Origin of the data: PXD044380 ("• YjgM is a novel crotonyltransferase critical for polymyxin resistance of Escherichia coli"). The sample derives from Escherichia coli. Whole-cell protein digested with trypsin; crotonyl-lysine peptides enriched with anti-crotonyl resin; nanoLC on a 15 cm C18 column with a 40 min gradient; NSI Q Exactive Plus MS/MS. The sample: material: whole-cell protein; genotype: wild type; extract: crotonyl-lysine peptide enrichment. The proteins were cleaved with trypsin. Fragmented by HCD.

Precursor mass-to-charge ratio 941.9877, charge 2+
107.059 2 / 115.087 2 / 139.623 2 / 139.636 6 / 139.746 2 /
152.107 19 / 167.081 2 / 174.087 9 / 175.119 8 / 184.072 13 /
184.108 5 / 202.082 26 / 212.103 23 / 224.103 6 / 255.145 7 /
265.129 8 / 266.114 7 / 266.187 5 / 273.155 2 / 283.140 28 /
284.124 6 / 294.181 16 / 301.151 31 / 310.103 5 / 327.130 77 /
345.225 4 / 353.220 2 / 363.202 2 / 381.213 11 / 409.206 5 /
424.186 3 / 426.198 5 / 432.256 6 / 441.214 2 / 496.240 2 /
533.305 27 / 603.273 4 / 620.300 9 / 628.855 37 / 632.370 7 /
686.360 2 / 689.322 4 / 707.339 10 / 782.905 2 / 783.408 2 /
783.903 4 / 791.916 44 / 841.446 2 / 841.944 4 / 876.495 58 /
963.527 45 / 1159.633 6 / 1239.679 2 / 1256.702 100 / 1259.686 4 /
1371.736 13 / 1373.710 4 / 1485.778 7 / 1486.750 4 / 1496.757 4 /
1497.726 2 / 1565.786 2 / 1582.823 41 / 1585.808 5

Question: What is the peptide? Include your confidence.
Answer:
  NSVPNDPK[+68.0262]SPFVTSGIR | 99%

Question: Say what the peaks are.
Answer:
* 174.087 = a2
* 175.119 = y1
* 184.072 = b2-H2O
* 184.108 = int(PN-CO)
* 202.082 = b2
* 212.103 = int(PN)
* 266.187 = int(PK[+68.0262]-CO)
* 273.155 = a3
* 283.140 = b3-H2O
* 284.124 = b3-NH3
* 294.181 = int(PK[+68.0262])
* 301.151 = b3
* 327.130 = int(PND)
* 345.225 = y3
* 363.202 = int(PK[+68.0262]S-H2O)
* 381.213 = int(PK[+68.0262]S)
* 409.206 = int(DPK[+68.0262])
* 424.186 = int(PNDP)
* 426.198 = int(VPND)
* 432.256 = y4
* 496.240 = int(DPK[+68.0262]S)
* 533.305 = y5
* 620.300 = int(PNDPK[+68.0262])
* 628.855 = y11++
* 632.370 = y6
* 707.339 = int(PNDPK[+68.0262]S)
* 782.905 = y14-H2O++
* 783.408 = y14-NH3++
* 783.903 = y14-NH3++ iso1
* 791.916 = y14++
* 841.446 = y15++
* 876.495 = y8
* 963.527 = y9
* 1239.679 = y11-NH3
* 1256.702 = y11
* 1371.736 = y12
* 1485.778 = y13
* 1565.786 = y14-NH3
* 1582.823 = y14